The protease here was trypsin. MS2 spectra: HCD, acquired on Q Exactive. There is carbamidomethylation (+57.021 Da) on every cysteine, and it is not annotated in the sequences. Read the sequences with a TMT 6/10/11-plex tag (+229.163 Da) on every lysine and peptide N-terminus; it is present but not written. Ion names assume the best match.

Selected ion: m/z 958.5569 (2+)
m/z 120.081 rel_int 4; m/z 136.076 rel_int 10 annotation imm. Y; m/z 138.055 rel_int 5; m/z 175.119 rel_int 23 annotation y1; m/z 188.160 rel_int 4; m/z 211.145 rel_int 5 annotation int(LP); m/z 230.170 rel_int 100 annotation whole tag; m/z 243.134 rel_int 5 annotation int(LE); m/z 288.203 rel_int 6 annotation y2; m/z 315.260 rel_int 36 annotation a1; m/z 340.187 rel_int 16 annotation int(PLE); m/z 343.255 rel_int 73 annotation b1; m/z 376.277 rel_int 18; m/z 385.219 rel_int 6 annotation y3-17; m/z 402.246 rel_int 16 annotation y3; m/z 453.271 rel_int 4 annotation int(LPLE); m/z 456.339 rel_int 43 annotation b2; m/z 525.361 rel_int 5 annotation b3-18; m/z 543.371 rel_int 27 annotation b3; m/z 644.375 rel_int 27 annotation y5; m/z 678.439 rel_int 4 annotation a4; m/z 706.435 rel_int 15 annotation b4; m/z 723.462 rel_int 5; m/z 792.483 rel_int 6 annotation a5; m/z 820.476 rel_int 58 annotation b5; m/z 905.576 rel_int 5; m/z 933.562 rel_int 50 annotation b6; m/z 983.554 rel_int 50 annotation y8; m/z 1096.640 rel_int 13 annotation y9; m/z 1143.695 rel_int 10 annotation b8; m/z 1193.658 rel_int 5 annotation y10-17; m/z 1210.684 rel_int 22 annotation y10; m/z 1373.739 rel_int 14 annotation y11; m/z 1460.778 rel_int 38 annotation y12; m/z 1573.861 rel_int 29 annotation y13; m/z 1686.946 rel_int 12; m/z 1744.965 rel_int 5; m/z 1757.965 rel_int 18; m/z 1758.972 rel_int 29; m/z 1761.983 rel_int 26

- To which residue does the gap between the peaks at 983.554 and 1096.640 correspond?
  Spacing 113.086 -> leucine or isoleucine (L/I), residue mass 113.084.

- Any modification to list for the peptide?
  None.

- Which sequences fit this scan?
  LLSYNLPLELENLR
Est. probability: 99%
Other possibilities: none close

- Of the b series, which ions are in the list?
  b1, b2, b3, b4, b5, b6 and b8.

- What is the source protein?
  Choline kinase alpha (CHKA, P35790), residues 277 to 290.